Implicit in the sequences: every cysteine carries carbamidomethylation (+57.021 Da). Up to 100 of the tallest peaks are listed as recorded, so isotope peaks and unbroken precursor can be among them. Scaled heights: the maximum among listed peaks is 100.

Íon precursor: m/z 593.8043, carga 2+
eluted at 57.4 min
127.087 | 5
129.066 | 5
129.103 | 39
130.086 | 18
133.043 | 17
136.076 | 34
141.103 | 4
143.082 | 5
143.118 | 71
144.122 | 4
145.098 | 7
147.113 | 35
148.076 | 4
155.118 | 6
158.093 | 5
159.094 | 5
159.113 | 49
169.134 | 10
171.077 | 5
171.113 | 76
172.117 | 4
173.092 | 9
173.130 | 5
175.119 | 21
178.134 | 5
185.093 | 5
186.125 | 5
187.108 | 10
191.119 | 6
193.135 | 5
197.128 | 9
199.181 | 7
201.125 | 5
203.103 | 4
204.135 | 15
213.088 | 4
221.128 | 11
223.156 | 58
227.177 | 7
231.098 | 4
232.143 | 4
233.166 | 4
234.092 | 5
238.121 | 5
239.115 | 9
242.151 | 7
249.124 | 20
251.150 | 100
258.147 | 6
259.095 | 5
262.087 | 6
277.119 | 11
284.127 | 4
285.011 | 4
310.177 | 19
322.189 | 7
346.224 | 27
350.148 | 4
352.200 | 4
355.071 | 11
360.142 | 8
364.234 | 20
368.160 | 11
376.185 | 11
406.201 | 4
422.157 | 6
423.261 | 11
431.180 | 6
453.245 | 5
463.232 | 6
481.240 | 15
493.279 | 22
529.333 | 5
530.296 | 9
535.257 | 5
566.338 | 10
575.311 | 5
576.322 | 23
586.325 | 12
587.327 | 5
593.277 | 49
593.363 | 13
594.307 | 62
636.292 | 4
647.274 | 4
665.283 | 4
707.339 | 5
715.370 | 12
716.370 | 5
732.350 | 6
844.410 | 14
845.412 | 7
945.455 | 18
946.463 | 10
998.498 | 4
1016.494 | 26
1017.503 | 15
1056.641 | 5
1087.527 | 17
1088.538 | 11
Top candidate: VAATEEYLYK
Probability: 0.99
Calculated monoisotopic mass: 1185.5918 Da; Backbone bonds with an ion: 9 of 9; Order not fixed by the main ion series: none
Peak labels:
171.113 → b2+
143.118 → a2+
129.103 → y1-H2O+
147.113 → y1+
136.076 → Imm-Y
1016.494 → y8+
310.177 → y2+
130.086 → y1-NH3+
945.455 → y7+
1087.527 → y9+
1017.503 → y8+ M+1
844.410 → y6+
586.325 → y4+
715.370 → y5+
423.261 → y3+
1088.538 → y9+ M+1
946.463 → y7+ M+1
360.142 → int. TEE
845.412 → y6+ M+1
242.151 → b3+
431.180 → int. ATEE
422.157 → int. EEY
716.370 → y5+ M+1
587.327 → y4+ M+1
144.122 → a2+ M+1
406.201 → int. EYL
172.117 → b2+ M+1

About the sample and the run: The sample derives from Bombyx mori. Sample conditions: material: whole animal; time: egg, freshly laid (white); stage: egg. The proteins underwent trypsin digestion. The instrument was Orbitrap Exploris 480, and the fragmentation method was HCD.